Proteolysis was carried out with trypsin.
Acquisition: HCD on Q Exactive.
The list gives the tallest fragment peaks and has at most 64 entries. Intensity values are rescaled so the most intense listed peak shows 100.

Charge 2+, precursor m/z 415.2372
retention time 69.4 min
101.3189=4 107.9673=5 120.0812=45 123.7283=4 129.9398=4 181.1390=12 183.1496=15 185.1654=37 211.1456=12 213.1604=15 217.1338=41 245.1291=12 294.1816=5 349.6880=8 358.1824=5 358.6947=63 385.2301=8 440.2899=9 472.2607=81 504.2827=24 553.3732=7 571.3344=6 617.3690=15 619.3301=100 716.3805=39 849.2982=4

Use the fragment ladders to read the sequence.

Precursor at m/z 415.2372 and 2+, hence neutral mass 828.460 Da.

y ladder (C-terminus first), start = water + proton (19.018):
y1 181.1390: +162.1212 = R(+6.02)
y3 385.2301: +204.0911 = a gap, perhaps F + G
y4 472.2607: +87.0306 = S
y5 619.3301: +147.0694 = F
y6 716.3805: +97.0504 = P
From the end of the y ladder to the whole peptide (MH+): 113.09 = L/I

Putting the steps together: LPFS<204.0911>R[Label:13C(6)]. This is not a full sequence. L is written for L/I.

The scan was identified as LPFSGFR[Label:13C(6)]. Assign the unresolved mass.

Gap 204.0911 -> GF (204.090)
Whole peptide: calculated 828.459 Da, measured 828.460.

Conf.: confident
Peak assignments: {"y(1)": 181.1390, "y(3)": 385.2301, "y(4)": 472.2607, "y(5)": 619.3301, "y(6)": 716.3805, "y(6) 2+": 358.6947, "b(2)": 211.1456, "y(6)-H2O 2+": 349.6880, "a(2)": 183.1496, "internal PF-CO": 217.1338, "internal PF": 245.1291, "immonium F": 120.0812}